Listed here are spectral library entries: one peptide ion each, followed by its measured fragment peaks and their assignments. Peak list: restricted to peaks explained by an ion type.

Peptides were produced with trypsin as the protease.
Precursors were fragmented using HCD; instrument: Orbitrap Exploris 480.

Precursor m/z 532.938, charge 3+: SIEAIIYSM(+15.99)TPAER
102.055 18 imm. E
104.053 22 imm. M
136.076 58 imm. Y
173.128 100 a2
175.119 24 y1
183.112 29 b2-H2O
201.123 56 b2
314.169 17 IEA internal
330.166 13 b3
401.204 22 b4
472.252 43 y4
514.287 13 b5
573.297 15 y5
743.368 32 y7-CH4SO
807.365 22 y7
970.424 20 y8
Confidence in the match: high, 99%

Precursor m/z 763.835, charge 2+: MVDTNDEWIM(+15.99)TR
104.053 32 imm. M
159.091 28 imm. W
175.119 100 y1
203.121 95 a2
231.117 28 b2
423.202 21 y3
447.185 49 b4
536.289 22 y4
722.368 30 y5
851.401 20 y6
966.439 21 y7
1080.487 21 y8
1232.551 29 y10-CH4SO
1296.551 51 y10
Confidence in the match: high, 99%